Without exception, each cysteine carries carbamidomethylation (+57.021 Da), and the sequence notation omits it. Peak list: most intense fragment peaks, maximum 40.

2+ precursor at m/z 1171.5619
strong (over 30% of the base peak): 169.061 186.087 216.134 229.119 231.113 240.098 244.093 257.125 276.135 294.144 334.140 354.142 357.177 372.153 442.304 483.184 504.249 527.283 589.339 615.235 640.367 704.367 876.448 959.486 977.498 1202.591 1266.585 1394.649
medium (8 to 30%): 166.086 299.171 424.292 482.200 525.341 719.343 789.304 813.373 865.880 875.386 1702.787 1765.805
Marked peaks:
166.086  y1
276.135  y2-H2O
294.144  y2
299.171  IGQ internal
334.140  y3-NH3
357.177  QDL internal
372.153  DQQ internal
424.292  b4-H2O
442.304  b4
504.249  KLM[+15.9949]D internal
525.341  b5-CH4SO
589.339  b5
640.367  b6-CH4SO
704.367  b6
876.448  b8
959.486  b9-H2O
977.498  b9
1202.591  b12-CH4SO
1266.585  b12
1394.649  b13
1765.805  b16
Candidate: LSKLM[+15.9949]DTATSSDQQQDLIGQF 99%
Formula: C98H160N26O38S
Error: -0.6 ppm
Cleavages seen: 10 of 20
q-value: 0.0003

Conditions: The sample comes from Caenorhabditis elegans. Sample details: strain: syp-4::ha(ie29); gfp::cosa-1(meIs8); genotype: HA-tagged SYP-4, GFP-tagged COSA-1; material: meiotic nuclei from germline; time: young adult (48 hours after L1); medium: peptone-enriched nematode growth medium with E. coli OP50; treatment: bait: anti-HA antibody (SYP-4::HA); extract: anti-HA immunoprecipitation, in-gel digestion. Protein cleavage by chymotrypsin.